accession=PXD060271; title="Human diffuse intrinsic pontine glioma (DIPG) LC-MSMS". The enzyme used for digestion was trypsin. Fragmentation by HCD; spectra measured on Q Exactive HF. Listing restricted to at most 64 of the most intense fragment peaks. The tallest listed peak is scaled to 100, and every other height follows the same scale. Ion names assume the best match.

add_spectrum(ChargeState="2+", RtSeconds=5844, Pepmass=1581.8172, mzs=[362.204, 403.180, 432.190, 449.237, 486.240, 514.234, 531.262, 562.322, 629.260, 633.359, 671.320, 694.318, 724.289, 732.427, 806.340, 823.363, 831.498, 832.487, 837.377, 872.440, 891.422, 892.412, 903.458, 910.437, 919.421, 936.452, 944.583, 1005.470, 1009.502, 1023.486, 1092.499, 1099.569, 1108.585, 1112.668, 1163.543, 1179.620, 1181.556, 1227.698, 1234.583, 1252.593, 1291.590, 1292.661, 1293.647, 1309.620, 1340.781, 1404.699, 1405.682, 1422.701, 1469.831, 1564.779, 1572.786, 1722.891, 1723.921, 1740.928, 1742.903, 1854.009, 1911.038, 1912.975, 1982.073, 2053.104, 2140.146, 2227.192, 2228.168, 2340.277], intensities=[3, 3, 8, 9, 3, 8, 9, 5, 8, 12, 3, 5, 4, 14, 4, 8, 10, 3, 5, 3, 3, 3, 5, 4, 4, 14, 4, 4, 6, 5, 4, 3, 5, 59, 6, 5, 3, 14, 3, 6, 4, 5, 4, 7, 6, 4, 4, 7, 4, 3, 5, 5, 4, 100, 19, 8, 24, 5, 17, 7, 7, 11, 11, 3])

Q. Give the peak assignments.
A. {"y3+": 362.20, "b4+": 432.19, "y4+": 449.24, "b5-NH3+": 514.23, "b5+": 531.26, "y5+": 562.32, "internal-PC[Propionamide]EID": 629.26, "y6+": 633.36, "b6+": 694.32, "y7+": 732.43, "b7-NH3+": 806.34, "b7+": 823.36, "y8+": 831.50, "b8-NH3+": 919.42, "b8+": 936.45, "y9+": 944.58, "b9-H2O+": 1005.47, "b9+": 1023.49, "b10-H2O+": 1092.50, "y11+": 1112.67, "b11-H2O+": 1163.54, "b11+": 1181.56, "y12+": 1227.70, "b12-H2O+": 1234.58, "b12+": 1252.59, "b13-H2O+": 1291.59, "b13+": 1309.62, "y13+": 1340.78, "b14-H2O+": 1404.70, "b14-NH3+": 1405.68, "b14+": 1422.70, "y14+": 1469.83, "y16-NH3+": 1723.92, "y16+": 1740.93, "y17+": 1854.01, "y18+": 1911.04, "y19+": 1982.07, "y20+": 2053.10, "y21+": 2140.15, "y22+": 2227.19, "y23+": 2340.28}

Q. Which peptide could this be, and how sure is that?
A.
1. VAM[Oxidation]NVYELSSAAGLPC[Propionamide]EIDPALVVALSSQK [secure, 99%]

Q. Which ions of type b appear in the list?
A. b4, b5, b6, b7, b8, b9, b11, b12, b13 and b14.

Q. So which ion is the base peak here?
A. The ion y16+ gives the peak at m/z 1740.928; it corresponds to the last 16 residues (PCEIDPALVVALSSQK), charge 1+.

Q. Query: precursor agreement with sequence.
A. From the calculated m/z, 1581.8067, an error of +6.6 ppm follows.

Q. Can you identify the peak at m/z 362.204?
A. For m/z 362.204, the assignment is y3+: the last 3 residues (SQK), charge 1+.